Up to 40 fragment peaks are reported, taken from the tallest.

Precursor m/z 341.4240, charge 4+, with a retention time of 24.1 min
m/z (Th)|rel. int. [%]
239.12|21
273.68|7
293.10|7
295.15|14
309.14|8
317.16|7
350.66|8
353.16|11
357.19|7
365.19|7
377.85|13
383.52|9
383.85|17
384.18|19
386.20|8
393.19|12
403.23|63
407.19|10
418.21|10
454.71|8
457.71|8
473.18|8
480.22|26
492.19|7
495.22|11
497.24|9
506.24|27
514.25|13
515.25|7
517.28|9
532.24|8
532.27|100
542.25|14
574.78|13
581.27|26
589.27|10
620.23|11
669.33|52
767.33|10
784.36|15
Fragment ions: y3 +LDR at 403.23 | y4 +E at 532.27 | y5 +H at 669.33 | y6 +D at 784.36 | y8++ +NL at 506.24 | y9++ +H at 574.78 | y9+++ at 383.52 | y3-NH3 at 386.20 | y4-H2O at 514.25 | y4-NH3 at 515.25 | y6-NH3 at 767.33 | y8-H2O++ at 497.24 | int TH at 239.12 | int HNL at 365.19 | int HNLD at 480.22
Proposed peptide: LTHNLDHELDR, almost certain
Theoretical neutral mass: 1361.6688 Da
Precursor error: -1.4 ppm
Explained intensity: 58%
Bonds covered: 6 of 10
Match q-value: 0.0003

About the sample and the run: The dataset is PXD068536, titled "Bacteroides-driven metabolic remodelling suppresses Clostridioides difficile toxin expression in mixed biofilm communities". Organism(s): Phocaeicola dorei CL02T00C15. Experimental condition: strain: CL02T00C15; medium: SAB+ broth. Proteins were subjected to digestion with trypsin. Measurements were performed with timsTOF Pro as the instrument.